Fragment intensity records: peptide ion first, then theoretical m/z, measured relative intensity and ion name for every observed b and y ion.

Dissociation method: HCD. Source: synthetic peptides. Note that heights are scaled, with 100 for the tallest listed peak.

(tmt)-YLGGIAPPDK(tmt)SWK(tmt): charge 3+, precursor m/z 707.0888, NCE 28
376.276 8 y1
393.234 16 b1
503.826 100 y4^2+
506.318 13 b2
562.355 4 y2
563.339 6 b3
609.866 4 y6^2+
620.361 5 b4
649.387 6 y3
658.392 76 y7^2+
693.911 23 y8^2+
733.445 16 b5
735.940 5 b10^2+
750.453 3 y9^2+
778.964 8 y10^2+
779.456 10 b11^2+
804.482 31 b6
807.474 27 y11^2+
864.016 21 y12^2+
872.495 2 b12^2+
1113.614 16 b9
1218.725 3 y6
1315.777 4 y7

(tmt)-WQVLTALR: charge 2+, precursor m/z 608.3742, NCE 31
175.119 100 y1
288.203 6 y2
359.240 4 y3
416.250 35 b1
460.288 7 y4
544.308 36 b2
643.377 41 b3
672.440 21 y6
756.461 28 b4
800.499 49 y7
857.508 29 b5
928.545 51 b6
1041.629 38 b7

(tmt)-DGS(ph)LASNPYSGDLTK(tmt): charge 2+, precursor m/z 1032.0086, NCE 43
345.197 100 b1
376.276 44 y1
402.219 12 b2
477.323 22 y2
590.407 25 y3
705.434 3 y4
762.456 7 y5
849.488 9 y6
1012.551 1 y7
1109.604 10 y8

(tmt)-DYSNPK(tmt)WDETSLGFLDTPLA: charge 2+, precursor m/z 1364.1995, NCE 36
203.139 16 y2
300.192 93 y3
345.197 76 b1
401.239 21 y4
508.260 28 b2
595.292 43 b3
709.335 100 b4
847.925 26 b10^2+
891.441 57 b11^2+
947.983 33 b12^2+
976.494 81 b13^2+
1050.028 28 b14^2+
1106.570 14 b15^2+
1163.646 41 b6
1164.083 41 b16^2+
1349.725 17 b7

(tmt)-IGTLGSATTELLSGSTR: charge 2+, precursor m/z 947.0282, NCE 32
175.119 38 y1
276.167 6 y2
343.254 100 b1
363.199 3 y3
400.276 35 b2
420.220 14 y4
501.323 64 b3
507.252 15 y5
614.407 53 b4
620.336 14 y6
671.429 25 b5
733.420 45 y7
758.461 25 b6
829.498 25 b7
862.463 9 y8
930.546 17 b8
963.511 14 y9
1031.593 10 b9
1064.558 23 y10
1135.595 20 y11
1160.636 42 b10
1222.627 20 y12
1273.720 29 b11
1279.649 78 y13
1386.804 23 b12
1392.733 32 y14
1473.836 10 b13
1493.781 19 y15
1530.858 3 b14
1550.802 95 y16
1617.890 4 b15
1718.937 7 b16

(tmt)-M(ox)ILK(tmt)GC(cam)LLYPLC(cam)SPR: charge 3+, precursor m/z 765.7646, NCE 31
175.119 12 y1
272.172 14 y2
359.204 10 y3
365.189 8 y6^2+
377.206 16 b1
446.721 3 y7^2+
480.819 14 b4^2+
490.290 6 b2
509.330 5 b5^2+
519.234 5 y4
589.346 21 b6^2+
603.374 5 b3
632.318 3 y5
645.888 33 b7^2+
702.430 62 b8^2+
729.371 100 y6
783.961 81 b9^2+
846.960 15 y12^2+
889.030 10 b11^2+
892.435 50 y7
903.502 25 y13^2+
960.044 35 y14^2+
969.045 5 b12^2+
1005.519 31 y8
1012.561 9 b13^2+
1061.087 7 b14^2+
1118.603 16 y9
1278.633 6 y10
1335.655 18 y11
1566.915 3 b9

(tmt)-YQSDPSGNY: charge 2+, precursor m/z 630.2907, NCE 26
182.081 7 y1
296.124 4 y2
353.146 2 y3
393.234 2 b1
521.292 5 b2
537.230 11 y5
723.351 100 b4
820.404 4 b5
907.436 20 b6
964.457 28 b7
1078.500 15 b8